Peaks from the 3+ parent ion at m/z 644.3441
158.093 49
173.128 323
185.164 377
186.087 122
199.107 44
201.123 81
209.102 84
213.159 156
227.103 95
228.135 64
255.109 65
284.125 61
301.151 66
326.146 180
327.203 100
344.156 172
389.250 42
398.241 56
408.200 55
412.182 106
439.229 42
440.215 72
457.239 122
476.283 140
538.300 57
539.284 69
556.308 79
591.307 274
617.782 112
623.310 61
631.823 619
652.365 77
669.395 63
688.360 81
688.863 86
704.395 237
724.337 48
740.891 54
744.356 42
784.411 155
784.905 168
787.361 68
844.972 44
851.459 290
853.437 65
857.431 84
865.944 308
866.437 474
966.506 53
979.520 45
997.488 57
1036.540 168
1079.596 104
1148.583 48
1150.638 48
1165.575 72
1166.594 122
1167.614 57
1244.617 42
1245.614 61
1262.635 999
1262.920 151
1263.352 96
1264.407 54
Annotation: 389.250 (y2); 476.283 (y3); 591.307 (y4); 704.395 (y5); 851.459 (y6); 979.520 (y7); 1036.540 (y8); 1165.575 (y9); 1262.635 (y10); 631.823 (y10++); 688.360 (y11++); 213.159 (b2); 327.203 (b3); 398.241 (b4); 556.308 (b6); 669.395 (b7); 1244.617 (y10-H2O); 1245.614 (y10-NH3); 623.310 (y10-NH3++); 538.300 (b6-H2O); 539.284 (b6-NH3); 652.365 (b7-NH3); 185.164 (a2); 158.093 (int. NA-CO); 186.087 (int. NA); 199.107 (int. PE-CO); 227.103 (int. PE); 228.135 (int. LN); 284.125 (int. PEG); 344.156 (int. NASA); 412.182 (int. PEGQ); 688.863 (y11++ iso1)
Leading candidate: VLNASAIPEGQFIDSK[+114.0429]K
Assignment confidence: strong, 90%
Other contenders: VLNASAIPEGQFIDSKK[+114.0429], very weak, 5%
Too few site-determining ions to place the modification firmly.
Modified residues: a diglycine remnant of ubiquitin on K16; Precursor mass error: -2.9 ppm; Bonds covered: 13 of 16; Observed mass: 1930.010 Da; Stretches of unproven order: V1-L2, S5-A6, K16-K17

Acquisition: Material from Mus musculus was analysed. Experimental condition: material: tibialis anterior muscle (pooled); extract: diGly (K-ε-GG) ubiquitin remnant peptide enrichment. Cleavage enzyme: trypsin. MS/MS on Orbitrap Fusion Lumos, fragmentation by HCD.